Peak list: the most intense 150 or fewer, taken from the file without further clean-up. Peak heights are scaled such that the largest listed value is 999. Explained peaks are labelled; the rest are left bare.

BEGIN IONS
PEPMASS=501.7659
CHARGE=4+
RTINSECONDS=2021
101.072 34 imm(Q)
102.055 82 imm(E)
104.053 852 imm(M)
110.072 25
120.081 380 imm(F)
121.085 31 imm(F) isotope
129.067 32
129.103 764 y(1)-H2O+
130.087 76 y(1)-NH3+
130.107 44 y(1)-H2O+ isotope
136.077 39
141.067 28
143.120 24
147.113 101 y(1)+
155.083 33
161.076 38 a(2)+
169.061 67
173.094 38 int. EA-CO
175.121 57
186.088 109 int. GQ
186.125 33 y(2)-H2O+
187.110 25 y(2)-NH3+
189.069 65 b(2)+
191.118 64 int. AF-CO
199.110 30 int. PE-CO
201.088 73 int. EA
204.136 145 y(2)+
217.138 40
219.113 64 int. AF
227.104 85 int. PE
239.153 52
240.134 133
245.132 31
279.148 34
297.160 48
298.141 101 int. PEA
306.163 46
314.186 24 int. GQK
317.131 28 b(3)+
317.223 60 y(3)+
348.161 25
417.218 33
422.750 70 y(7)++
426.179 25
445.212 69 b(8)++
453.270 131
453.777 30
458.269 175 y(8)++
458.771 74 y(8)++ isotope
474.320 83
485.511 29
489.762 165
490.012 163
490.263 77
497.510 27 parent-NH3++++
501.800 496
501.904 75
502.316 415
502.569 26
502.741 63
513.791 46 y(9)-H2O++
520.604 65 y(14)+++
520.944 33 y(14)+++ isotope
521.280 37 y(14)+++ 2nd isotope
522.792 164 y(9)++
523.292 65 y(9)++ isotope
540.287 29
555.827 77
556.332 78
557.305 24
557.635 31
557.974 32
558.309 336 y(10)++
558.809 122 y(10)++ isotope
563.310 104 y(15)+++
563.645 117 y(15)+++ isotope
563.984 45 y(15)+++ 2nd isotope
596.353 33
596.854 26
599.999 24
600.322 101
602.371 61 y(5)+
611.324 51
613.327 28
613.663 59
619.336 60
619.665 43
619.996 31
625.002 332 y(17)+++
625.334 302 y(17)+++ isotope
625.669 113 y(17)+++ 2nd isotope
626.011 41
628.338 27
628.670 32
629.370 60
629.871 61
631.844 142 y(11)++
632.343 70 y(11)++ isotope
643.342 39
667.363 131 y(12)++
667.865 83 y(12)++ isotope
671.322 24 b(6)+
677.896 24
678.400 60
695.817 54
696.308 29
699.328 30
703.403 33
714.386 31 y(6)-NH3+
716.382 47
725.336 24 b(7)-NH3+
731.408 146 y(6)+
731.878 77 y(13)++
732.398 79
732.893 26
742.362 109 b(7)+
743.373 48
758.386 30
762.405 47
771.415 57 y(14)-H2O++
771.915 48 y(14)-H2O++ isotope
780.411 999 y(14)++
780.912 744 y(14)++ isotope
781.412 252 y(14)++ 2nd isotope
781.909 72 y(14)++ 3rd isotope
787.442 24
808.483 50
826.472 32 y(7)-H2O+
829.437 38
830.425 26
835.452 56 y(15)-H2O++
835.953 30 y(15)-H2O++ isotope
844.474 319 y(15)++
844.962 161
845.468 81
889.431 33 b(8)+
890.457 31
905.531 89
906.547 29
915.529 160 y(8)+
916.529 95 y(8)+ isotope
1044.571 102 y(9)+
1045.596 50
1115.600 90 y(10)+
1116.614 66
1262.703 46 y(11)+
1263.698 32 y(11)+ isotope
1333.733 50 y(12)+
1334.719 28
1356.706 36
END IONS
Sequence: MGQKPEAFAEALERELGK, secure, 99%
Modifications: none
Molecular formula: C87H142N24O28S
Matched intensity: 67%
Bonds covered: 16 of 17
Protein: Chaperone protein ClpB (clpB, Q72AW6)
Protein positions: 53-70
Taxon: Nitratidesulfovibrio vulgaris
Observed mass: 2003.034 Da

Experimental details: Species in the dataset: Nitratidesulfovibrio vulgaris str. Hildenborough and Methanococcus maripaludis S2. Sample details: material: whole cells; medium: CCMA medium, anaerobic, 37 °C; time: stationary phase. Proteins were digested with trypsin. Measured on Orbitrap Exploris 480 (HCD).